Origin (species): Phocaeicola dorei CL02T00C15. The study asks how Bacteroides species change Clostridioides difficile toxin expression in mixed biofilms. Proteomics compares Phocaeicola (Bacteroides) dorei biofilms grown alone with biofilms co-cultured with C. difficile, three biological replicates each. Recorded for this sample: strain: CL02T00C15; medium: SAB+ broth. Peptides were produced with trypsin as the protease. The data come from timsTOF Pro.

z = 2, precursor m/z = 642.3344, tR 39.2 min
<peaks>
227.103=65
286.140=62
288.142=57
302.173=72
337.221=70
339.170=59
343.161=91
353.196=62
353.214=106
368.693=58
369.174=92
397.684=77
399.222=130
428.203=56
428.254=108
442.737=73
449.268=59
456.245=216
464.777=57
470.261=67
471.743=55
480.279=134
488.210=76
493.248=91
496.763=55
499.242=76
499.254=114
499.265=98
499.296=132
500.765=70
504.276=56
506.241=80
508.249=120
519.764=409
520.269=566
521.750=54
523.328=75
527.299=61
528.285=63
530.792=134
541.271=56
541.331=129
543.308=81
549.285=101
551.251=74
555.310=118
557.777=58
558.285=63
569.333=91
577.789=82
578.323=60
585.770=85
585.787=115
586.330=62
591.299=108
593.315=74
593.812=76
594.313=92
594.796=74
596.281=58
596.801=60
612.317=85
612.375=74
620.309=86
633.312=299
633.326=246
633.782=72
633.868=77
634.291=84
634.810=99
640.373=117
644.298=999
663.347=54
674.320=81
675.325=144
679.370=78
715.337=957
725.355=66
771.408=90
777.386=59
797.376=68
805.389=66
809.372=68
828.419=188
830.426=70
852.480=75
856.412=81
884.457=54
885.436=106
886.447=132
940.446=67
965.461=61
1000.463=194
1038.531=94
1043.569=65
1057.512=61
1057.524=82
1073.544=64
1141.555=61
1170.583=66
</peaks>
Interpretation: LGLDGIAPAEN[Deamidated]GR, probability 80%; or anything else, probability 20%
Observed mass: 1282.654 Da
Annotated peaks:
286.140  internal GLD
343.161  internal GLDG
369.174  internal APAE
399.222  b4
456.245  b5
541.331  a6
569.333  b6
585.787  y12^2
633.326  precursor-18^2
640.373  b7
644.298  y6
715.337  y7
828.419  y8
885.436  y9
1000.463  y10
1170.583  y12